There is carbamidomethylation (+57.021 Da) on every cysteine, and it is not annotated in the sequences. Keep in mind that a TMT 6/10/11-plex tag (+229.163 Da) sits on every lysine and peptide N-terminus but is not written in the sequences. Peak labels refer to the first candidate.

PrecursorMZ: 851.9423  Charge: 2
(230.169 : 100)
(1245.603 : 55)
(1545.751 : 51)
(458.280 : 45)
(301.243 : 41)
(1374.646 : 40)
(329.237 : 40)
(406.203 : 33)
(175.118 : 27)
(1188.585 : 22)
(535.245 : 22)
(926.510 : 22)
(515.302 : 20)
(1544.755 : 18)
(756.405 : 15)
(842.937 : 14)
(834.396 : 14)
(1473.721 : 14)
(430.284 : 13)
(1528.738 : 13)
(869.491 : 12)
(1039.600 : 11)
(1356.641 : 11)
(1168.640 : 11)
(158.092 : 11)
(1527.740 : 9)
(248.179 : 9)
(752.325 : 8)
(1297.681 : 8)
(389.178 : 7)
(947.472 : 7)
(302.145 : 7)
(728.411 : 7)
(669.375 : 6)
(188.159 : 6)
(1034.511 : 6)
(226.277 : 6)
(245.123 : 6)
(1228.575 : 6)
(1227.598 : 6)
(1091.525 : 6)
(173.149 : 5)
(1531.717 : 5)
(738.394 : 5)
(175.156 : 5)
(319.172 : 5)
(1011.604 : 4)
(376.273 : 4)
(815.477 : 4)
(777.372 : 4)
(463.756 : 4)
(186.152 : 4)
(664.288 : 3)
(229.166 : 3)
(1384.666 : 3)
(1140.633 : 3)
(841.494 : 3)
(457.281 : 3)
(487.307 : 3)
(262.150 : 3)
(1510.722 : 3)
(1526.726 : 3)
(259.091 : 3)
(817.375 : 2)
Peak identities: 158.092 y1-NH3+; 175.118 y1+; 230.169 intact tag; 245.123 y2-NH3+; 259.091 int EE; 262.150 y2+; 301.243 a1+; 302.145 y3-NH3+; 319.172 y3+; 329.237 b1+; 389.178 y4-NH3+; 406.203 y4+; 430.284 a2+; 458.280 b2+; 487.307 a3+; 515.302 b3+; 535.245 y5+; 664.288 y6+; 669.375 b5+; 728.411 a6+; 738.394 b6-H2O+; 756.405 b6+; 777.372 y7+; 834.396 y8+; 841.494 a7+; 842.937 prec-H2O++; 869.491 b7+; 926.510 b8+; 947.472 y9+; 1011.604 a9+; 1034.511 y10+; 1039.600 b9+; 1091.525 y11+; 1168.640 b10+; 1188.585 y12+; 1227.598 y13-H2O+; 1228.575 y13-NH3+; 1245.603 y13+; 1297.681 b11+; 1356.641 y14-H2O+; 1374.646 y14+
Interpretation: VEGPGSLGLEESGSR (0.99)
PTMs: only the fixed ones | Error: -2.1 ppm | Protein: Nuclear inhibitor of protein phosphatase 1 (PPP1R8, Q12972) | Organism: Homo sapiens

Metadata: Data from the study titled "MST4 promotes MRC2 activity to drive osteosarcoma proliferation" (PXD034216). Species: Homo sapiens. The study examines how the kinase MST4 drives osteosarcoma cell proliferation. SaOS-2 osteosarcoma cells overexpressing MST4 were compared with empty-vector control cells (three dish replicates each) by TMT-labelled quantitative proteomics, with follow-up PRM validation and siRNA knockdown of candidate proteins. Sample conditions: strain: SaOS-2; material: osteosarcoma cells; tmt mix: MST4 overexpression and empty vector control, three replicates each. Proteins were subjected to digestion with trypsin. MS2 spectra: HCD, acquired on Orbitrap Fusion.